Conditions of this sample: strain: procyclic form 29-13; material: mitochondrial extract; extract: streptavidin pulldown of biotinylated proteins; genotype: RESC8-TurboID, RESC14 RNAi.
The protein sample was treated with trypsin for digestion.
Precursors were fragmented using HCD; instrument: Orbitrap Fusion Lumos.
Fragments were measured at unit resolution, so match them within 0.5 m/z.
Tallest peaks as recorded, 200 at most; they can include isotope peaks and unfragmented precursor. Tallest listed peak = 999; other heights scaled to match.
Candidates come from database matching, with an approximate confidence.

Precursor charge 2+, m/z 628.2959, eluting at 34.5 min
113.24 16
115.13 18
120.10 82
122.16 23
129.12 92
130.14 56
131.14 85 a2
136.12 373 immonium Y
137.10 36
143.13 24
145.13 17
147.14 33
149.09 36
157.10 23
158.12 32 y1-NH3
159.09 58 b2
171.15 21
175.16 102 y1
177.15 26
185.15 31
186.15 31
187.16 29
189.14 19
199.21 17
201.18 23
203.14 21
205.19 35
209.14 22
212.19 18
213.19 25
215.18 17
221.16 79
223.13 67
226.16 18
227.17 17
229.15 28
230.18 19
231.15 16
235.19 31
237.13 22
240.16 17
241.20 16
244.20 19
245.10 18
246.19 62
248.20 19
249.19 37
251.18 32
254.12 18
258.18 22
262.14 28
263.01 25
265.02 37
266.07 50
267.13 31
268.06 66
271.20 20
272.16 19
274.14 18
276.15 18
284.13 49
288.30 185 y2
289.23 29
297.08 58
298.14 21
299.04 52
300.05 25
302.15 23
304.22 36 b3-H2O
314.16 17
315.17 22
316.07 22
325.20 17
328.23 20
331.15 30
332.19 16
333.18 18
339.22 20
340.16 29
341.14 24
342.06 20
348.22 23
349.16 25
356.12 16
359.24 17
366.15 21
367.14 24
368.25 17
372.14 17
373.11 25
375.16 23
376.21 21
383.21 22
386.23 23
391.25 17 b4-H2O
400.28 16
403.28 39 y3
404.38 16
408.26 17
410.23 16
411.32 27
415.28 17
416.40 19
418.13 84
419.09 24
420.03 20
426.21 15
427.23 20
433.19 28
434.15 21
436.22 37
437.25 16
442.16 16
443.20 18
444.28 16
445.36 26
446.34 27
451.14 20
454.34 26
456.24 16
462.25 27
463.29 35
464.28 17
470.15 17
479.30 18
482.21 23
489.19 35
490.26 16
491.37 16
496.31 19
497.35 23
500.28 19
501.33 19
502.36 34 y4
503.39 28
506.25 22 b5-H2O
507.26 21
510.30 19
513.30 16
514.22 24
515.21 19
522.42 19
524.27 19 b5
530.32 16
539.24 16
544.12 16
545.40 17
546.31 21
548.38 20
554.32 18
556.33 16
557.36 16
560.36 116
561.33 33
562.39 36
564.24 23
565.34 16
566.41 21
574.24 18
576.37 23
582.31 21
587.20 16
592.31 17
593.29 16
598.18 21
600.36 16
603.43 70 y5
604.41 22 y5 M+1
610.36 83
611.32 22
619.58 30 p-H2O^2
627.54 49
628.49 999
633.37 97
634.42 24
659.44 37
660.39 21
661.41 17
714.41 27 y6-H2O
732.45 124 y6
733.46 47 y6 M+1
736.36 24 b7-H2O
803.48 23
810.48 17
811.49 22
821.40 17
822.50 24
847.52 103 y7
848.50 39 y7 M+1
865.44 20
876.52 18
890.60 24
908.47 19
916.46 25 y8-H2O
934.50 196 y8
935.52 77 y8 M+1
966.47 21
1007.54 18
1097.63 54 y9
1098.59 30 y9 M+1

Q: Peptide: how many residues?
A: The peptide is 11 residues long.

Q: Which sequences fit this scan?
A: GTYSDETVDLR (99%)

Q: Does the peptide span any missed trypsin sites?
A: Zero.

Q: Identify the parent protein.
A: KOW domain-containing protein (Tb03.30P12.320, Q57ZE0), residues 75 to 85.

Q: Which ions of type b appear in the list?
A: b2 and b5.

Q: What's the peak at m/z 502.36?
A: m/z 502.36: y4, the last 4 residues (VDLR), charge 1+.